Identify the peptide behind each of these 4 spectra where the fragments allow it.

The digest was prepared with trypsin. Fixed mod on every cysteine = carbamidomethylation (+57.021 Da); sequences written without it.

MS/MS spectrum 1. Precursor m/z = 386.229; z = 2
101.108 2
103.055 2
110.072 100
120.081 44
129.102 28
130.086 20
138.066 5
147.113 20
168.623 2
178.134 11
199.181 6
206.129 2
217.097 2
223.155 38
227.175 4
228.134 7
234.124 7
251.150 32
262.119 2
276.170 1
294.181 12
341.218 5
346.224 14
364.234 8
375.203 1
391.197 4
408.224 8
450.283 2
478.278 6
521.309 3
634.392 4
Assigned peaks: immonium K at 101.108 | immonium H at 110.072 | immonium F at 120.081 | y1-H2O at 129.102 | y1-NH3 at 130.086 | y1 at 147.113 | a2 at 223.155 | internal LGG at 228.134 | b2 at 251.150 | internal GGF at 262.119 | y2-H2O at 276.170 | y2 at 294.181 | b3-H2O at 346.224 | b3 at 364.234 | internal LGGF at 375.203 | y4-NH3 at 391.197 | y4 at 408.224 | a5 at 450.283 | b5 at 478.278 | y5 at 521.309
Putative peptide: LHLGGFK (highly likely)
Modified residues: none
Residues whose order the peaks leave open: L1-H2

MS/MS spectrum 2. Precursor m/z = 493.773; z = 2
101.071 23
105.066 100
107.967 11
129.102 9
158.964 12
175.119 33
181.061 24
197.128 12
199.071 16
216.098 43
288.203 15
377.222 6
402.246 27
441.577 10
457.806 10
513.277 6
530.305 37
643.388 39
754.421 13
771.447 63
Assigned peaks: immonium Q at 101.071 | y1 at 175.119 | b2-NH3 at 199.071 | b2 at 216.098 | y2 at 288.203 | y3 at 402.246 | y4-NH3 at 513.277 | y4 at 530.305 | y5 at 643.388 | y6-NH3 at 754.421 | y6 at 771.447
Putative peptide: SQQLQNLR (almost certain)
Modified residues: none
Residues whose order the peaks leave open: S1-Q2

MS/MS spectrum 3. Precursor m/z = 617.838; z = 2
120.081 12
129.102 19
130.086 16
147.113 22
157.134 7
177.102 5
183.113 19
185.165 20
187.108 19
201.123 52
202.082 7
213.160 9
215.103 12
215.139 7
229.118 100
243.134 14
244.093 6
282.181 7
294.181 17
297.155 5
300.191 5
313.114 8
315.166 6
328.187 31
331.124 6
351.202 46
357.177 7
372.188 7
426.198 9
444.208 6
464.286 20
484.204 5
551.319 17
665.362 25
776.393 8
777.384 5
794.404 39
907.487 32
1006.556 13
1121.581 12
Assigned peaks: immonium F at 120.081 | y1-H2O at 129.102 | y1-NH3 at 130.086 | y1 at 147.113 | internal DV-CO at 187.108 | a2 at 201.123 | internal DV at 215.103 | b2 at 229.118 | a3 at 300.191 | b3 at 328.187 | y7 at 907.487 | y8 at 1006.556 | y9 at 1121.581
Putative peptide: LDVEDFLQKK (more likely than not)

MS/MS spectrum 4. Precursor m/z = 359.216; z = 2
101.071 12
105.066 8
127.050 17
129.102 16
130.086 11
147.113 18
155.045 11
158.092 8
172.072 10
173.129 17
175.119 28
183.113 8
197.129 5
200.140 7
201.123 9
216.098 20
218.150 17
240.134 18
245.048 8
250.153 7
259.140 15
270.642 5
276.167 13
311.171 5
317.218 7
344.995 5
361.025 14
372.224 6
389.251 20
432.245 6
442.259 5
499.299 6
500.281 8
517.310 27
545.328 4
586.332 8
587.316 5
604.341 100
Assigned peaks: y1-NH3 at 158.092 | a2 at 173.129 | y1 at 175.119 | b2-H2O at 183.113 | b2 at 201.123 | internal SGA at 216.098 | b3-H2O at 240.134 | y5-H2O++ at 250.153 | b4-H2O at 311.171 | y3-NH3 at 372.224 | y3 at 389.251 | y5-H2O at 499.299 | y5-NH3 at 500.281 | y5 at 517.310 | y6-H2O at 586.332 | y6-NH3 at 587.316 | y6 at 604.341
Putative peptide: LSGATIR (about even) or LSKGNAK (less likely)
The evidence is split between these peptides.